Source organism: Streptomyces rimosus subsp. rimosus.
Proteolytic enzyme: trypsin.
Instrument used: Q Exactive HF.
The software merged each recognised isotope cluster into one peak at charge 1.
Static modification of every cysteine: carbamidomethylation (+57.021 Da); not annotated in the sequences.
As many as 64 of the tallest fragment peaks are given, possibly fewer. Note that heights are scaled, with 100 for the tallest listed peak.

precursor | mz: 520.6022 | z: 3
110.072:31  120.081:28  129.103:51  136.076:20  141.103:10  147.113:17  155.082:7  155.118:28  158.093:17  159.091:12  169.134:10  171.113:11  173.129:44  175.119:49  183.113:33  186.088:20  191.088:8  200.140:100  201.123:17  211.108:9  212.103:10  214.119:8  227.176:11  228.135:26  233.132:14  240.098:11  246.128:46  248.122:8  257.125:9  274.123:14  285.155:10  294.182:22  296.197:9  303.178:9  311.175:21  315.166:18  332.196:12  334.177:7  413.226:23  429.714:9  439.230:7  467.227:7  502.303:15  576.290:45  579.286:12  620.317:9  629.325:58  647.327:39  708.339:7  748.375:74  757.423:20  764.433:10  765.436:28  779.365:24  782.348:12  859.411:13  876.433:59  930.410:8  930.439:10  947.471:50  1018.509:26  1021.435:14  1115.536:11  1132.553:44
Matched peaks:
- immonium H, 110.072
- immonium Y, 136.076
- y1-NH3, 158.093
- int. TV-CO, 173.129
- y1, 175.119
- int. TV-H2O, 183.113
- int. NA, 186.088
- a2, 200.140
- int. TV, 201.123
- b2-NH3, 211.108
- int. VN, 214.119
- b2, 228.135
- int. NAA, 257.125
- int. VNA, 285.155
- b3-H2O, 311.175
- int. TVN, 315.166
- y3, 413.226
- y7-H2O 2+, 429.714
- y4, 576.290
- y5, 647.327
- y6, 748.375
- y7-NH3, 859.411
- y7, 876.433
- y8-NH3, 930.439
- y8, 947.471
- y9, 1018.509
- y10, 1132.553
Sequence: NLTVNAAQTAYTHR [very strong]
Modified residues: none | Share of listed intensity explained: 58% | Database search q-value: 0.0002 | Source protein: Long-chain-fatty-acid--CoA ligase (lcfB1, A0ABY3YSN3) | Protein positions: 215-228 | Species: Streptomyces rimosus | Precursor neutral mass: 1558.785 Da